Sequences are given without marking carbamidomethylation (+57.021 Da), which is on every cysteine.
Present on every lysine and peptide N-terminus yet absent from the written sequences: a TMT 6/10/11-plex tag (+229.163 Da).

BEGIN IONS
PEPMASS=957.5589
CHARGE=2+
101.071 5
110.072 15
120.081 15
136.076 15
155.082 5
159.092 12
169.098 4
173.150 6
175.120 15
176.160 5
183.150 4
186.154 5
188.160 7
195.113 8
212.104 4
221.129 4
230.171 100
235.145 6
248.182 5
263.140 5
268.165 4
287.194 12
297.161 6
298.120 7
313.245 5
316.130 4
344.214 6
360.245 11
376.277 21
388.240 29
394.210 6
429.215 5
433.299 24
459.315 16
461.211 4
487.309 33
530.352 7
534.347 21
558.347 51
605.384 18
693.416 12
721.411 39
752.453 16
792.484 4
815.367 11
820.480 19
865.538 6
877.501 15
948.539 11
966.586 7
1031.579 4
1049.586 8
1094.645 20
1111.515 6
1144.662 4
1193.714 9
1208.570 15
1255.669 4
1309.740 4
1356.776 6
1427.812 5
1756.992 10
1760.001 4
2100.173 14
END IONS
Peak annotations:
376.277 y1 +K
433.299 y2 +G
534.347 y3 +T
605.384 y4 +A
752.453 y5 +F
865.538 y6 +L
966.586 y7 +T
1094.645 y9 +GA
1193.714 y10 +V
1356.776 y11 +Y
1427.812 y12 +A
287.194 b1 +G
388.240 b2 +T
487.309 b3 +V
558.347 b4 +A
721.411 b5 +Y
820.480 b6 +V
877.501 b7 +G
948.539 b8 +A
1049.586 b9 +T
1309.740 b11 +LF
1031.579 b9-H2O
1144.662 b10-H2O
360.245 a2
459.315 a3
530.352 a4
693.416 a5
792.484 a6
235.145 int. YV-CO
263.140 int. YV
120.081 imm(F)
136.076 imm(Y)
230.171 whole tag
Top hit: GTVAYVGATLFATGK
Conf.: 99%
Modified residues: only the fixed ones; Formula: C83[13C]8H146N18[15N]2O24; Calculated monoisotopic mass: 1913.1028 Da; Precursor error: +0.2 ppm; Share of listed intensity explained: 73%; Protein: Dynactin subunit 1 (DCTN1, Q14203); Position in protein: 42-56

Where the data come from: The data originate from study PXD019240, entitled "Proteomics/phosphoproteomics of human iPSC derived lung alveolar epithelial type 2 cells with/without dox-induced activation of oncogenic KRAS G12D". Source organism: Homo sapiens. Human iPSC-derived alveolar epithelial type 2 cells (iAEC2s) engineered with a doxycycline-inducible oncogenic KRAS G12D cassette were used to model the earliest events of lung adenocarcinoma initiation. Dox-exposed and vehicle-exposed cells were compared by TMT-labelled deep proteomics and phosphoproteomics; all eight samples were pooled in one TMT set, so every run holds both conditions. Recorded for this sample: strain: iPSC line with NKX2-1 GFP and SFTPC tdTomato reporters; material: iPSC-derived alveolar epithelial type 2 cells; genotype: doxycycline-inducible KRAS G12D in AAVS1; extract: whole proteome; tmt mix: doxycycline vs vehicle. Cleavage enzyme: trypsin. Instrument used: Q Exactive HF-X. Charge deconvolution was applied to those fragments whose charge was readable.